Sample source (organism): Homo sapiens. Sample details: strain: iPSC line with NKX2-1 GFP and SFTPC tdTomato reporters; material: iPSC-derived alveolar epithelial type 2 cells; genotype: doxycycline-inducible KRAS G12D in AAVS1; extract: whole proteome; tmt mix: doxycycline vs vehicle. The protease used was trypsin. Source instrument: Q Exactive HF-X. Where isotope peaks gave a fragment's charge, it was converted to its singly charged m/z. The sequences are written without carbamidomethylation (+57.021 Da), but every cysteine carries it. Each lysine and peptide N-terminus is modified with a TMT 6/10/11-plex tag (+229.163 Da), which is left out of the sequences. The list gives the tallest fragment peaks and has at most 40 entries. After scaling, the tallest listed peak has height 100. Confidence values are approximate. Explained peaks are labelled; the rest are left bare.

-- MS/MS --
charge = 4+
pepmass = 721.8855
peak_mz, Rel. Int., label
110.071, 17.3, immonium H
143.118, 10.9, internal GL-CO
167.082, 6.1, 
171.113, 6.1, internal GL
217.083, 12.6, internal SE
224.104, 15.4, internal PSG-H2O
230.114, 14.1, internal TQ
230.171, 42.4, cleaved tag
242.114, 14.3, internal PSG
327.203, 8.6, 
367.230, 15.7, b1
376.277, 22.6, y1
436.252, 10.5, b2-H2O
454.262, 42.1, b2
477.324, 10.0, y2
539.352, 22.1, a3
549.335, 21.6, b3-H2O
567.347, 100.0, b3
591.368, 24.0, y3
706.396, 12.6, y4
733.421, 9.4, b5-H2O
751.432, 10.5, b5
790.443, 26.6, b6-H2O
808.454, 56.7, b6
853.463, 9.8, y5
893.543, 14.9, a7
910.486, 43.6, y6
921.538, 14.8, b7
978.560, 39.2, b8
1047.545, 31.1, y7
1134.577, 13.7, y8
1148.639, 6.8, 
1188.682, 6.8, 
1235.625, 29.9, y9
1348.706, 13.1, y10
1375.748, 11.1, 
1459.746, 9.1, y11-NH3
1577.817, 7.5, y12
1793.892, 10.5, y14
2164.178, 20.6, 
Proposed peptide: HSLPSGLGLSETQITSHGFDNTK
Estimated confidence: confident
PTMs: only the fixed ones; Chemical formula: C120[13C]8H204N32[15N]2O41; Theoretical neutral mass: 2883.5132 Da; Mass error: -0.1 ppm; Matched intensity: 93%; Cleavages seen: 19 of 22; Protein: Arfaptin-1 (ARFIP1, P53367); Position in protein: 35-57; Taxon: Homo sapiens